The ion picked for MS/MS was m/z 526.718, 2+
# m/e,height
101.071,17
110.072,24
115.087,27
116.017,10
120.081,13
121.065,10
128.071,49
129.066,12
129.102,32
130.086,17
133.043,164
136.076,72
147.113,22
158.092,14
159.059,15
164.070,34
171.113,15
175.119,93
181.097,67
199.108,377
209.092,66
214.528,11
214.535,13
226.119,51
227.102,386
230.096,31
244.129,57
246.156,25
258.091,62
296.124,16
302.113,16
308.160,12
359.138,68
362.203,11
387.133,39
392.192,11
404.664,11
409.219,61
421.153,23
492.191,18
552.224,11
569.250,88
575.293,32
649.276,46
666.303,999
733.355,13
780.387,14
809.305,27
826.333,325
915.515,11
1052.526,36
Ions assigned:
y1 +R 175.119
y2 +A 246.156
y3 +Y 409.219
y4 +C[+57.0215] 569.250
y5 +P 666.303
y6 +C[+57.0215] 826.333
b2 +[+26.0157]-EA 227.102
b3 +C[+57.0215] 387.133
y1-NH3 158.092
y3-NH3 392.192
y4-NH3 552.224
y5-NH3 649.276
y6-NH3 809.305
b2-H2O 209.092
a1 128.071
a2 199.108
a3 359.138
internal-C[+57.0215]P-CO 230.096
internal-C[+57.0215]P 258.091
internal-PC[+57.0215]Y 421.153
internal-PC[+57.0215]YA 492.191
immonium C(cam) 133.043
immonium Y 136.076
Best hit: [+26.0157]-EAC[+57.0215]PC[+57.0215]YAR
Probability correct: 85%
Runners-up: anything else (15%)
Modified residues: an acetaldehyde adduct on the N-terminus, carbamidomethylation on C3 and carbamidomethylation on C5; Calculated monoisotopic mass: 1051.4215 Da; Matched intensity: 83%; Cleavages seen: 6 of 7; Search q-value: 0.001; Neutral mass: 1051.421 Da; Residues whose order the peaks leave open: E1-A2

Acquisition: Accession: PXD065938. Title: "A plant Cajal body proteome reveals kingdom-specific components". The sample was taken from Nicotiana benthamiana. Recorded for this sample: material: leaf; extract: streptavidin-enriched biotinylated proteins; treatment: biotin labelling; method: Q Exactive HF, top7; pooled peak list. The digesting enzyme was trypsin. Where isotope peaks gave a fragment's charge, it was converted to its singly charged m/z.